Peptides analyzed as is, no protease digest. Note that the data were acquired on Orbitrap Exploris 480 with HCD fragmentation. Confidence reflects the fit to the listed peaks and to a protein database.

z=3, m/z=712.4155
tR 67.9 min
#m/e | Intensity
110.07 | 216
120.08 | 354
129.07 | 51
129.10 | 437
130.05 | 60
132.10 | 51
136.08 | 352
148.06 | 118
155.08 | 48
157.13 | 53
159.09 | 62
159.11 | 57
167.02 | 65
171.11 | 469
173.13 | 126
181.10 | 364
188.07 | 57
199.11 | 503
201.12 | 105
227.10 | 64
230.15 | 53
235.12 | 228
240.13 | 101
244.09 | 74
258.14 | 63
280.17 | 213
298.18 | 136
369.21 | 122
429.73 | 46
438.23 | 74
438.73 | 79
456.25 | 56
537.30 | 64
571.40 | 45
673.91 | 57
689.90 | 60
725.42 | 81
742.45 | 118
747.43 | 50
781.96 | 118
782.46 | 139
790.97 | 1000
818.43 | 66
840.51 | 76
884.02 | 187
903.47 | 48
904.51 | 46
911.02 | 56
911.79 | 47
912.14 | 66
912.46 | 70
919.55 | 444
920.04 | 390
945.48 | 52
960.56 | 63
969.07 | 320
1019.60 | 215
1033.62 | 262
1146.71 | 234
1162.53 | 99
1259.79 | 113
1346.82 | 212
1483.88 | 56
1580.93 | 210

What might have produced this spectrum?
#1 PTVASVPHSIINGYKRVLAL (0.99)

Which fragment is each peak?
H immonium at 110.07, y1 at 132.10, Y immonium at 136.08, a2 at 171.11, int. TV-CO at 173.13, b2-H2O at 181.10, b2 at 199.11, int. TV at 201.12, int. PH at 235.12, int. VAS-H2O at 240.13, int. VAS at 258.14, b3-H2O at 280.17, b3 at 298.18, b4 at 369.21, b9-H2O++ at 429.73, b5-H2O at 438.23, b9++ at 438.73, b5 at 456.25, b6-H2O at 537.30, y5 at 571.40, y12++ at 673.91, y13++ at 742.45, y14-H2O++ at 781.96, y14-NH3++ at 782.46, y14++ at 790.97, y15++ at 840.51, y16++ at 884.02, y17-NH3++ at 911.02, y17++ at 919.55, y18-NH3++ at 960.56, y18++ at 969.07, y19++ at 1019.60, y9 at 1033.62, y10 at 1146.71, y11 at 1259.79, y12 at 1346.82, y13 at 1483.88, y14 at 1580.93

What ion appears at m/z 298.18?
It is b3 at m/z 298.18: the first 3 residues (PTV), charge 1+.

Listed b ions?
b2, b3, b4, b5 and b9.